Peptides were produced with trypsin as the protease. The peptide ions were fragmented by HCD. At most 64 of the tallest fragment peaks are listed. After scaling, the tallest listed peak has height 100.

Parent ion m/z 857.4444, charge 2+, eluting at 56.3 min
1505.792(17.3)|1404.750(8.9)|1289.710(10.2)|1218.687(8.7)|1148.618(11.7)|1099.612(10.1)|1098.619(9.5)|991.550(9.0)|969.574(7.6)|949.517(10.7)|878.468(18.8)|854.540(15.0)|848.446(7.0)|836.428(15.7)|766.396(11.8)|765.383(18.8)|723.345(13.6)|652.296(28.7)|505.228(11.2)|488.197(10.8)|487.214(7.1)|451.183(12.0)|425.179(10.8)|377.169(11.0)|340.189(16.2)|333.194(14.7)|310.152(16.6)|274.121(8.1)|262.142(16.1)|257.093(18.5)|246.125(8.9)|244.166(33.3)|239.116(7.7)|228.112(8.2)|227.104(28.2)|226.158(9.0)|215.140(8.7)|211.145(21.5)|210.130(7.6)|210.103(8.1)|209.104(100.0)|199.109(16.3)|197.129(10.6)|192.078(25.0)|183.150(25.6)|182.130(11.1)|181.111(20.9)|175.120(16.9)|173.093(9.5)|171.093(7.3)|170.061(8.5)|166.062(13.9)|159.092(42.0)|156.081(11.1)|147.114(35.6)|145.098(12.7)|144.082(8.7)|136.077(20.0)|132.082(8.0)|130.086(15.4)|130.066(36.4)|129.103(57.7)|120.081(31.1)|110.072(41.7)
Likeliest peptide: AHTDAGGIILLFQDDK [0.70] / AHTDAGGLILLFQDDK [0.30]
Neutral mass: 1712.874 Da
Marked peaks under the best match:
1505.792(17.3) y14|1404.750(8.9) y13|1289.710(10.2) y12|1218.687(8.7) y11|1148.618(11.7) unknown|1099.612(10.1) unknown|1098.619(9.5) unknown|991.550(9.0) y8|969.574(7.6) unknown|949.517(10.7) b10|878.468(18.8) y7|854.540(15.0) unknown|848.446(7.0) prec-H2O(2+)|836.428(15.7) b9|766.396(11.8) unknown|765.383(18.8) y6|723.345(13.6) b8|652.296(28.7) y5|505.228(11.2) y4|488.197(10.8) y4-NH3|487.214(7.1) y4-H2O|451.183(12.0) unknown|425.179(10.8) b4|377.169(11.0) y3|340.189(16.2) unknown|333.194(14.7) unknown|310.152(16.6) b3|274.121(8.1) unknown|262.142(16.1) y2|257.093(18.5) unknown|246.125(8.9) unknown|244.166(33.3) unknown|239.116(7.7) internal-HT|228.112(8.2) unknown|227.104(28.2) unknown|226.158(9.0) unknown|215.140(8.7) unknown|211.145(21.5) unknown|210.130(7.6) unknown|210.103(8.1) unknown|209.104(100.0) b2|199.109(16.3) unknown|197.129(10.6) unknown|192.078(25.0) unknown|183.150(25.6) unknown|182.130(11.1) unknown|181.111(20.9) a2|175.120(16.9) unknown|173.093(9.5) unknown|171.093(7.3) unknown|170.061(8.5) unknown|166.062(13.9) unknown|159.092(42.0) unknown|156.081(11.1) unknown|147.114(35.6) y1|145.098(12.7) unknown|144.082(8.7) unknown|136.077(20.0) unknown|132.082(8.0) unknown|130.086(15.4) y1-NH3|130.066(36.4) unknown|129.103(57.7) y1-H2O|120.081(31.1) imm F|110.072(41.7) imm H